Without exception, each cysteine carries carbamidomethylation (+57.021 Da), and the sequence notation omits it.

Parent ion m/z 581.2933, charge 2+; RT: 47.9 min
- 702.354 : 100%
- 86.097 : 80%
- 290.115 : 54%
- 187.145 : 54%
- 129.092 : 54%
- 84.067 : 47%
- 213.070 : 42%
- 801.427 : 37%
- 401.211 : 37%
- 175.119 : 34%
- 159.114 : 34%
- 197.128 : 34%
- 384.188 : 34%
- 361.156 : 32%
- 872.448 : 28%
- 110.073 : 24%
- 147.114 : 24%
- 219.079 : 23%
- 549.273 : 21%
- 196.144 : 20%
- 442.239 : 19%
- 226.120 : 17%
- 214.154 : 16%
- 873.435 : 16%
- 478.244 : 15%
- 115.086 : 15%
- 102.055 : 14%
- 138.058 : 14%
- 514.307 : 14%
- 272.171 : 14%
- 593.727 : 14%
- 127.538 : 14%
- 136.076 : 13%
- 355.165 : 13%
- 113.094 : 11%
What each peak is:
175.119 → y1
401.211 → y3
514.307 → y4
702.354 → y6
801.427 → y7
290.115 → b3
361.156 → b4
384.188 → y3-NH3
226.120 → b3-CH4SO
115.086 → a2
219.079 → internal-AM[Oxidation]
86.097 → Imm-L/I
102.055 → Imm-E
Matches:
* AAM[Oxidation]AVGMLPER: 99%
Mods: oxidation on M3 | Elemental formula: C48H84N14O15S2 | Precursor error: +3.3 ppm | Share of listed intensity explained: 48% | Cleavages seen: 6 of 10 | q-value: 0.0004 | Stretches of unproven order: A1-M3, G6-M7, P9-E10

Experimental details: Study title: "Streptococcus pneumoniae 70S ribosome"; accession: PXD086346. The sample was prepared from Streptococcus pneumoniae TIGR4. Recorded for this sample: strain: TIGR4; material: purified 70S ribosome; extract: in-gel trypsin digest, three gel slices. The enzyme used for digestion was trypsin. The mass spectrometer was Q Exactive HF.